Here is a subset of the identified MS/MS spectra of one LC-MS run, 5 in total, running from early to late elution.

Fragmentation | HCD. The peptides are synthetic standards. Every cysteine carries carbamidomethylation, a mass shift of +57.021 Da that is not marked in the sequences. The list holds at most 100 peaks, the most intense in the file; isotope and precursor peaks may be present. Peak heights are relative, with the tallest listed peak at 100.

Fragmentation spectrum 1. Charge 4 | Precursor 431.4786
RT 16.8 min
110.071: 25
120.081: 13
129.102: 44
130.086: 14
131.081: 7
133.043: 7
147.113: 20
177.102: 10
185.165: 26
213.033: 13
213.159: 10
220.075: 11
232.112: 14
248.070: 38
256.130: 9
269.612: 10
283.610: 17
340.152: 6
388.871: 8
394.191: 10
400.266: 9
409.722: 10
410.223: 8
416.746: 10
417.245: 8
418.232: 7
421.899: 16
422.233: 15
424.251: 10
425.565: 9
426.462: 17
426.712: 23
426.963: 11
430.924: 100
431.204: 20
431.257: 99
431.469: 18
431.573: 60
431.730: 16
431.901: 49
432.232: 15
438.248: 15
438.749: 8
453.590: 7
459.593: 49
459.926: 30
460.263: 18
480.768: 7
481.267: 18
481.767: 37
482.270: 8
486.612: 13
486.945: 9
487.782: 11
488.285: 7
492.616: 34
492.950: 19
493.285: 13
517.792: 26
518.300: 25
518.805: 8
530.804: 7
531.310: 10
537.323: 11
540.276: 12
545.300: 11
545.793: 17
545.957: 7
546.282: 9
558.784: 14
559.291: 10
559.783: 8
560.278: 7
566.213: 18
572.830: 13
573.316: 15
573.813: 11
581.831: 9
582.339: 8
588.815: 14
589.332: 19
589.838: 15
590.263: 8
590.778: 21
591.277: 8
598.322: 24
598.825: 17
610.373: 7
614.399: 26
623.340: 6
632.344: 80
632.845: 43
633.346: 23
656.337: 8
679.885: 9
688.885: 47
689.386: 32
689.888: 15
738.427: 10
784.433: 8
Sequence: SCVLTQHLKTHAAEK [0.99]
Share of listed intensity explained: 38%
Cleavages seen: 9 of 14
Annotated peaks: [(110.071, "imm(H)"), (129.102, "y1-H2O"), (130.086, "y1-NH3"), (133.043, "imm(C(cam))"), (147.113, "y1"), (220.075, "a2"), (248.070, "b2"), (409.722, "y14++++"), (418.232, "y4"), (421.899, "y11+++"), (422.233, "y11+++ 13C"), (438.248, "KTHA internal"), (459.593, "y12+++"), (459.926, "y12+++ 13C"), (460.263, "y12+++ 13C2"), (492.616, "y13+++"), (492.950, "y13+++ 13C"), (493.285, "y13+++ 13C2"), (517.792, "y9++"), (545.957, "y14+++"), (623.340, "y11-H2O++"), (632.344, "y11++"), (632.845, "y11++ 13C"), (633.346, "y11++ 13C2"), (656.337, "y6"), (679.885, "y12-H2O++"), (688.885, "y12++"), (689.386, "y12++ 13C"), (689.888, "y12++ 13C2"), (738.427, "y13++"), (784.433, "y7")]

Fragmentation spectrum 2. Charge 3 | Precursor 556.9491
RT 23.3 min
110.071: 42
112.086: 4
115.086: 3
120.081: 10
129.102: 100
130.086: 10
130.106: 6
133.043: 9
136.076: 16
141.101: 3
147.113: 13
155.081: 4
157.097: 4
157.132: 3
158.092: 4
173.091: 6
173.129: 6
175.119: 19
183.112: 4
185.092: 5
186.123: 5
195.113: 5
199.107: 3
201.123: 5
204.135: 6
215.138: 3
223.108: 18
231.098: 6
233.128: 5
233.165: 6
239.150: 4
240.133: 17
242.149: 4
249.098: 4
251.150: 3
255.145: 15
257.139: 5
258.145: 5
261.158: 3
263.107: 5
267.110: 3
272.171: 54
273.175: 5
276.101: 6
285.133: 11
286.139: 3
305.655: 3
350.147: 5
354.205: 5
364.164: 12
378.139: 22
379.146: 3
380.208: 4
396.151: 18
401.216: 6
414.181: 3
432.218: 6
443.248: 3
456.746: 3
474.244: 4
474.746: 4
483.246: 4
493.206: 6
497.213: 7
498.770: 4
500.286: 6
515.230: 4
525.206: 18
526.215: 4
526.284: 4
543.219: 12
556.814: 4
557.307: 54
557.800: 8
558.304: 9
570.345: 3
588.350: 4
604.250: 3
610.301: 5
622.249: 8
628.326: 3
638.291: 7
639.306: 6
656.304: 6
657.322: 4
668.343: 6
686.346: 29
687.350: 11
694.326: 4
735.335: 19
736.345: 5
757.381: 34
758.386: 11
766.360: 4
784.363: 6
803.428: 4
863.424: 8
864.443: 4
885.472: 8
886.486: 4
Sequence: EEHFIQKAEGVEPR [0.99]
Share of listed intensity explained: 57%
Cleavages seen: 10 of 13
Annotated peaks: [(110.071, "imm(H)"), (112.086, "imm(R-NH3)"), (120.081, "imm(F)"), (129.102, "GV-CO internal"), (130.106, "GV-CO internal 13C"), (157.097, "GV internal"), (158.092, "y1-NH3"), (175.119, "y1"), (231.098, "a2"), (233.165, "FI-CO internal"), (242.149, "IQ internal"), (249.098, "EH-H2O internal"), (255.145, "y2-NH3"), (257.139, "HF-CO internal"), (261.158, "FI internal"), (263.107, "b4-H2O++"), (267.110, "EH internal"), (272.171, "y2"), (273.175, "y2 13C"), (285.133, "HF internal"), (286.139, "EGV internal"), (378.139, "b3-H2O"), (379.146, "b3-H2O 13C"), (396.151, "b3"), (401.216, "y3"), (443.248, "y8++"), (483.246, "b8-H2O++"), (500.286, "y4"), (525.206, "b4-H2O"), (543.219, "b4"), (638.291, "b5-H2O"), (656.304, "b5"), (668.343, "y6-H2O"), (686.346, "y6"), (687.350, "y6 13C"), (757.381, "y7"), (758.386, "y7 13C"), (766.360, "b6-H2O"), (784.363, "b6"), (885.472, "y8")]

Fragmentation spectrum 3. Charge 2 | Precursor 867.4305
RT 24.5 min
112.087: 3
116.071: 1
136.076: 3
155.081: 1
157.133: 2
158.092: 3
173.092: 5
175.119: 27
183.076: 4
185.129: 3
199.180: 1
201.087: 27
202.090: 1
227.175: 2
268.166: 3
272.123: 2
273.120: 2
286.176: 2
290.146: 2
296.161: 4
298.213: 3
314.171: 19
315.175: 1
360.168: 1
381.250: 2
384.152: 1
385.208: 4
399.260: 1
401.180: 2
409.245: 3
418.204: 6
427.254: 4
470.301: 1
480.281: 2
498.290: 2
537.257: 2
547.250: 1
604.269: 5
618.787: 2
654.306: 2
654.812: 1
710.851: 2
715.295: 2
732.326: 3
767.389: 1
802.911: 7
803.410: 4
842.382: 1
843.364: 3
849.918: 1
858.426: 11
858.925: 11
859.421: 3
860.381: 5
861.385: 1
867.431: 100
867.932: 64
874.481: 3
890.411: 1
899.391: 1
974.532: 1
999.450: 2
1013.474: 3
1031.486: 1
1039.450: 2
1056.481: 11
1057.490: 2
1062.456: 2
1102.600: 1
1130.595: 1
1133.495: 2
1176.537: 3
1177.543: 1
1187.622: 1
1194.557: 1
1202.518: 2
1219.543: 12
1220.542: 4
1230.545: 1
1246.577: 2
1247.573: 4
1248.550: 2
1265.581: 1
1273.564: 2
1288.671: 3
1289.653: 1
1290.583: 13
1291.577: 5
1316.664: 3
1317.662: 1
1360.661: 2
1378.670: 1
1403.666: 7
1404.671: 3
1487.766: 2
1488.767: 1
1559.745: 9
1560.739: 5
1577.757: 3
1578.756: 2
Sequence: EAILAYGRQQGEQDR [0.99]
Share of listed intensity explained: 88%
Cleavages seen: 13 of 14
Annotated peaks: [(112.087, "imm(R-NH3)"), (136.076, "imm(Y)"), (157.133, "AI-CO internal"), (158.092, "y1-NH3"), (173.092, "a2"), (175.119, "y1"), (183.076, "b2-H2O"), (185.129, "AI internal"), (199.180, "IL-CO internal"), (201.087, "b2"), (202.090, "b2 13C"), (227.175, "IL internal"), (273.120, "y2-NH3"), (286.176, "a3"), (290.146, "y2"), (296.161, "b3-H2O"), (298.213, "AIL internal"), (314.171, "b3"), (315.175, "b3 13C"), (399.260, "a4"), (401.180, "y3-NH3"), (409.245, "b4-H2O"), (418.204, "y3"), (427.254, "b4"), (480.281, "b5-H2O"), (498.290, "b5"), (537.257, "y9++"), (547.250, "y4"), (604.269, "y5"), (618.787, "y10++"), (654.306, "y11++"), (654.812, "y11++ 13C"), (710.851, "y12++"), (715.295, "y6-NH3"), (732.326, "y6"), (767.389, "y13++"), (802.911, "y14++"), (803.410, "y14++ 13C"), (842.382, "y7-H2O"), (843.364, "y7-NH3"), (858.426, "parent-H2O++"), (858.925, "parent-H2O++ 13C"), (859.421, "parent-H2O++ 13C2"), (860.381, "y7"), (861.385, "y7 13C"), (867.431, "parent++"), (867.932, "parent++ 13C"), (874.481, "b8"), (999.450, "y8-NH3"), (1056.481, "y9-NH3"), (1057.490, "y9-NH3 13C"), (1102.600, "a10"), (1130.595, "b10"), (1187.622, "b11"), (1219.543, "y10-NH3"), (1220.542, "y10-NH3 13C"), (1288.671, "a12"), (1290.583, "y11-NH3"), (1291.577, "y11-NH3 13C"), (1316.664, "b12"), (1317.662, "b12 13C"), (1403.666, "y12-NH3"), (1404.671, "y12-NH3 13C"), (1559.745, "b14"), (1560.739, "b14 13C")]

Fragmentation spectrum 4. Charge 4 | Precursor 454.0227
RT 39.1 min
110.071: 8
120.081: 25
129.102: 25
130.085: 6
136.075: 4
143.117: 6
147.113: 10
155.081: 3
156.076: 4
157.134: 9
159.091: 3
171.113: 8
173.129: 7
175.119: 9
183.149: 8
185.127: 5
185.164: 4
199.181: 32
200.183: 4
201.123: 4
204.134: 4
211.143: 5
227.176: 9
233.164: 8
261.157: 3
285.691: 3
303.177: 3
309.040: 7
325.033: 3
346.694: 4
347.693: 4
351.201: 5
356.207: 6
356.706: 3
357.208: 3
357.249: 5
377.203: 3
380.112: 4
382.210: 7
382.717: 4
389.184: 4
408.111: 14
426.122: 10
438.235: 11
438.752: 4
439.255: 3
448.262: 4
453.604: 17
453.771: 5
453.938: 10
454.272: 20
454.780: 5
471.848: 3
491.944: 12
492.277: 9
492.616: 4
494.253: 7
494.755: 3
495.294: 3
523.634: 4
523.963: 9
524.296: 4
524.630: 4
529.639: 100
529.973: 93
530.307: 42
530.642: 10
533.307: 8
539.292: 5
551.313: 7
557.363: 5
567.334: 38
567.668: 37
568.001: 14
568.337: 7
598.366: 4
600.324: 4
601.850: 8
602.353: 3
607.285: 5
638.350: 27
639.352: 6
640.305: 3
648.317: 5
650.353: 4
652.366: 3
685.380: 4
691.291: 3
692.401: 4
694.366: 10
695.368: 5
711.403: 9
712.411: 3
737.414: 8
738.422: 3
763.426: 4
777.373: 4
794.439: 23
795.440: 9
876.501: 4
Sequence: LILDRHGLALPWRPR [0.99]
Share of listed intensity explained: 50%
Cleavages seen: 8 of 14
Annotated peaks: [(110.071, "imm(H)"), (159.091, "imm(W)"), (175.119, "y1"), (199.181, "a2"), (200.183, "a2 13C"), (227.176, "b2"), (347.693, "y5-NH3++"), (356.207, "y5++"), (356.706, "y5++ 13C"), (357.208, "y5++ 13C2"), (448.262, "y7++"), (491.944, "y12+++"), (492.277, "y12+++ 13C"), (492.616, "y12+++ 13C2"), (495.294, "b9++"), (529.639, "y13+++"), (529.973, "y13+++ 13C"), (530.307, "y13+++ 13C2"), (530.642, "y13+++ 13C3"), (567.334, "y14+++"), (567.668, "y14+++ 13C"), (568.001, "y14+++ 13C2"), (568.337, "y14+++ 13C3"), (601.850, "y10++"), (602.353, "y10++ 13C"), (711.403, "y5"), (712.411, "y5 13C"), (737.414, "y12++")]

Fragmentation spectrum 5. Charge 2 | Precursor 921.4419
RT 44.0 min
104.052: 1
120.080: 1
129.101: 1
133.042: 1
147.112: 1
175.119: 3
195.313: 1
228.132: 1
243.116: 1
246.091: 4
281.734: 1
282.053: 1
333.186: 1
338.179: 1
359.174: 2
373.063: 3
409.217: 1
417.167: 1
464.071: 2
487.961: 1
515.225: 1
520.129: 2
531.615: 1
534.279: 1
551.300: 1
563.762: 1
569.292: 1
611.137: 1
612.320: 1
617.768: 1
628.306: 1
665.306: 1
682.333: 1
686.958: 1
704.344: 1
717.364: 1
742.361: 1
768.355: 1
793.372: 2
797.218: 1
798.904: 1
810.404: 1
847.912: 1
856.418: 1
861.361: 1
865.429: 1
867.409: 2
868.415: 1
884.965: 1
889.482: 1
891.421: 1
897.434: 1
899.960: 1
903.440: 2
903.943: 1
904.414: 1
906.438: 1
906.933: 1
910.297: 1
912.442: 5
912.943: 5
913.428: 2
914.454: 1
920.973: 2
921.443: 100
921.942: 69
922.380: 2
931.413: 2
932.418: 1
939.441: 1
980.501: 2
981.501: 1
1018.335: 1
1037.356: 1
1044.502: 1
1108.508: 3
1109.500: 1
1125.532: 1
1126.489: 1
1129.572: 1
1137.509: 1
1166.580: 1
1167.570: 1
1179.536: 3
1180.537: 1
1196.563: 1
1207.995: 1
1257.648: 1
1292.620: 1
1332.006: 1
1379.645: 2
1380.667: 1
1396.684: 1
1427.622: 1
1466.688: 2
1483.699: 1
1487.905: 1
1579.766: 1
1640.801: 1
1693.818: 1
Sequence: MNLSSLAWEQMGRYR [0.99]
Share of listed intensity explained: 78%
Cleavages seen: 11 of 14
Annotated peaks: [(104.052, "imm(M)"), (175.119, "y1"), (228.132, "NL internal"), (246.091, "b2"), (338.179, "y2"), (359.174, "b3"), (515.225, "b5-H2O"), (534.279, "y4-NH3"), (551.300, "y4"), (628.306, "b6-H2O"), (665.306, "y5-NH3"), (682.333, "y5"), (717.364, "b7"), (742.361, "y12++"), (793.372, "y6-NH3"), (798.904, "y13++"), (810.404, "y6"), (903.440, "b8"), (912.442, "parent-H2O++"), (912.943, "parent-H2O++ 13C"), (921.443, "parent++"), (921.942, "parent++ 13C"), (939.441, "y7"), (1108.508, "y8-NH3"), (1125.532, "y8"), (1179.536, "y9-NH3"), (1180.537, "y9-NH3 13C"), (1196.563, "y9"), (1292.620, "y10-NH3"), (1379.645, "y11-NH3"), (1396.684, "y11"), (1466.688, "y12-NH3"), (1483.699, "y12"), (1579.766, "y13-NH3"), (1693.818, "y14-NH3")]